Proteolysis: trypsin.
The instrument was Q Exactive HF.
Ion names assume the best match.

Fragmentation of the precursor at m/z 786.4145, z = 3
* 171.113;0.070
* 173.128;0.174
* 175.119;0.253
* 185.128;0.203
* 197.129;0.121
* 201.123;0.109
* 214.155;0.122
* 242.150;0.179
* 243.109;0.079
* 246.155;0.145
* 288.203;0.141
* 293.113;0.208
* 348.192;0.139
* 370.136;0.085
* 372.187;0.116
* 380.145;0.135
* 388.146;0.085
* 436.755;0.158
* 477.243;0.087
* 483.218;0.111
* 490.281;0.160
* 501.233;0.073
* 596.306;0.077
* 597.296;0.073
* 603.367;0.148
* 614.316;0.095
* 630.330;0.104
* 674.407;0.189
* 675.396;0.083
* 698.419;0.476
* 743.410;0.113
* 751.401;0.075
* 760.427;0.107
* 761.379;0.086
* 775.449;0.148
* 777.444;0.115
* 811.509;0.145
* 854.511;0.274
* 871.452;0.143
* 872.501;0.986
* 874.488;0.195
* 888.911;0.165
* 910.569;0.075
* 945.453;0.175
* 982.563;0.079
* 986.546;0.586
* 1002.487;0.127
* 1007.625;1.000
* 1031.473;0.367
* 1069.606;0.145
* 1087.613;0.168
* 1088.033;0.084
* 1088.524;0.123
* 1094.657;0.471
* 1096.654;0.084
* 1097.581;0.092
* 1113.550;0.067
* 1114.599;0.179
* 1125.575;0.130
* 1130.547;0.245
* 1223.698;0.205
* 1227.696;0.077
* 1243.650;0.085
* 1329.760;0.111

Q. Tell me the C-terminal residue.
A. Arginine, R.

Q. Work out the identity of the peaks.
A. y1 175.12, y2 246.16, b4-H2O 370.14, b4 388.15, y8++ 436.76, b5-H2O 483.22, y4 490.28, b5 501.23, b6-H2O 596.31, b6-NH3 597.30, y5 603.37, b6 614.32, y6 674.41, y7 775.45, b8 871.45, y8 872.50, y9 986.55, b9 1002.49, y10-NH3 1097.58, y10 1114.60, b10 1130.55, y11 1227.70, b11 1243.65

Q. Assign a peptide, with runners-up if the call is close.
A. DGNTLLKEMQIQNPTAIMIAR - secure, 99%

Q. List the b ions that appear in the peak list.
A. b4, b5, b6, b8, b9, b10 and b11.